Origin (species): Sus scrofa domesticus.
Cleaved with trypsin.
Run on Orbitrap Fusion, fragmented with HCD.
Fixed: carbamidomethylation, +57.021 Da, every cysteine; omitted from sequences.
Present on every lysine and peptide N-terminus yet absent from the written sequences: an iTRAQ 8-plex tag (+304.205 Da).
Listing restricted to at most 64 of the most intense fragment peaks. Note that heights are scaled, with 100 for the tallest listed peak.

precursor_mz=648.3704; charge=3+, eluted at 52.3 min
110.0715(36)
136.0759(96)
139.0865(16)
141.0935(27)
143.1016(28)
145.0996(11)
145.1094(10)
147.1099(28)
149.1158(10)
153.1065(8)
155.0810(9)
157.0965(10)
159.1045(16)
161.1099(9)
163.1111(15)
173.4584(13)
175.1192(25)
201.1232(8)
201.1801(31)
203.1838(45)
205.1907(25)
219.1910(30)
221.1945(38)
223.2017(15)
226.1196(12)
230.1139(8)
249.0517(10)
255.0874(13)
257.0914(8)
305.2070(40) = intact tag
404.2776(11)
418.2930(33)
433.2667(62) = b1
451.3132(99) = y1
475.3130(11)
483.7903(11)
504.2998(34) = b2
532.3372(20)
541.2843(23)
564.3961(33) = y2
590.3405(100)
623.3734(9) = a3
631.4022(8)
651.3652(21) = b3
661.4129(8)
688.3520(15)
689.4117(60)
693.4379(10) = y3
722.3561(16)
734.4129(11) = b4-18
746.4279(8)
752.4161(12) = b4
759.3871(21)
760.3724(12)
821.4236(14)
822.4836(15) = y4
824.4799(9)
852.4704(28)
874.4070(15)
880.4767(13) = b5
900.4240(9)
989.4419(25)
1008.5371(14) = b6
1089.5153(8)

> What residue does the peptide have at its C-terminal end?
K, that is, lysine.

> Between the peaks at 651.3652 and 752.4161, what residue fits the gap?
The residue mass of threonine (T) is 101.0477, which matches the gap of 101.0509.

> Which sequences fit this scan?
QAFTQQIEELK
Certainty: confident

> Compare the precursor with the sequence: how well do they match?
The m/z calculates to 648.3734, so the error is -4.7 ppm.